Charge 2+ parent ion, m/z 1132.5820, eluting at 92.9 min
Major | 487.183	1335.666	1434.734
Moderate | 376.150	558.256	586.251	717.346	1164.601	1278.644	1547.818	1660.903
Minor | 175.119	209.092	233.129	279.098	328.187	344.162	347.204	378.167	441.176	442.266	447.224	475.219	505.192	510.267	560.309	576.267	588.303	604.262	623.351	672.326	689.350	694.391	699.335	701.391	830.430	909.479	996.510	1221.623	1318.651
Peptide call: EPYDVLIVGGGPASGSAAIYTAR
Certainty: 99%
Lower-ranked matches: none close
Elemental formula: C101H158N26O33 | Matched intensity: 90% | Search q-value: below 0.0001 | Organism: Staphylococcus aureus | Measured neutral mass: 2263.149 Da | Order not shown by the fragments: E1-D4, P12-A13, G15-A17, T21-A22
Peak annotations: y1 (175.119); y3 (347.204); y4 (510.267); y5 (623.351); y6 (694.391); y9 (909.479); y10 (996.510); y12 (1164.601); y13 (1221.623); y14 (1278.644); y15 (1335.666); y16 (1434.734); y17 (1547.818); y18 (1660.903); b4 (505.192); b5 (604.262); b6 (717.346); b7 (830.430); y15-NH3 (1318.651); b2-H2O (209.092); b4-H2O (487.183); b5-H2O (586.251); b6-H2O (699.335); a5 (576.267); a6 (689.350); int(YD) (279.098); int(DVL) (328.187); int(PYD) (376.150); int(YDV) (378.167); int(PYDV) (475.219); int(PYDVL) (588.303); int(PYDVLI) (701.391)

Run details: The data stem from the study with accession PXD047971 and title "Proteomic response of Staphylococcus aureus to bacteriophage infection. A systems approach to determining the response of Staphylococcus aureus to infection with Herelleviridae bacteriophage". Source organism: Staphylococcus aureus. Sample conditions: strain: SA191REV (sequence type 239); material: cells; medium: LB. The proteins had been digested by trypsin. MS/MS acquired on Q Exactive HF.